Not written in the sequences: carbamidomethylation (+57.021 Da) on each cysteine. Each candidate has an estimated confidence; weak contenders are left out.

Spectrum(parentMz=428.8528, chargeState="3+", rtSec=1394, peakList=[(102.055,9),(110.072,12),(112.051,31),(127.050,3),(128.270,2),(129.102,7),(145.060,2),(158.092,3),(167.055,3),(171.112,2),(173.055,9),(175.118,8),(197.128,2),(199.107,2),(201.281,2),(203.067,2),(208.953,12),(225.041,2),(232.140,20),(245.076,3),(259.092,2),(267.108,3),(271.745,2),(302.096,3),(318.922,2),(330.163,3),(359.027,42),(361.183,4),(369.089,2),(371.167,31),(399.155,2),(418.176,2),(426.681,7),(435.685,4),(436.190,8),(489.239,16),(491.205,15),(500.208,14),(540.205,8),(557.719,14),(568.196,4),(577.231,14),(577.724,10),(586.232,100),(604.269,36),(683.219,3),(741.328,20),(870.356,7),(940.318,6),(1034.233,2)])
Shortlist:
* IGDEEHDQEGR 0.99
Modified residues: none
Matched intensity: 69%
Bonds covered: 10 of 10
Source protein: DNA repair nuclease/redox regulator APEX1 (APEX1, P27695)
Neutral mass: 1283.537 Da
Stretches of unproven order: none
Marked peaks: y10^2 (586.232), y5 (604.269), y6^2 (371.167), y2 (232.140), y6 (741.328), y4 (489.239), y8-H2O^2 (491.205), y10-H2O^2 (577.231), y9^2 (557.719), y8^2 (500.208), H immonium (110.072), y10-NH3^2 (577.724), E immonium (102.055), GD internal (173.055), y1 (175.118), y7-H2O^2 (426.681), y7^2 (435.685), y3 (361.183), GDE internal (302.096), DE internal (245.076), y1-NH3 (158.092), EH internal (267.108), EE internal (259.092), b2 (171.112), GD-CO internal (145.060)

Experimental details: The sample originates from Homo sapiens. The sample: material: colorectal tissue, microdissected cells (FFPE); clinical group: cancer. Frag. method: HCD.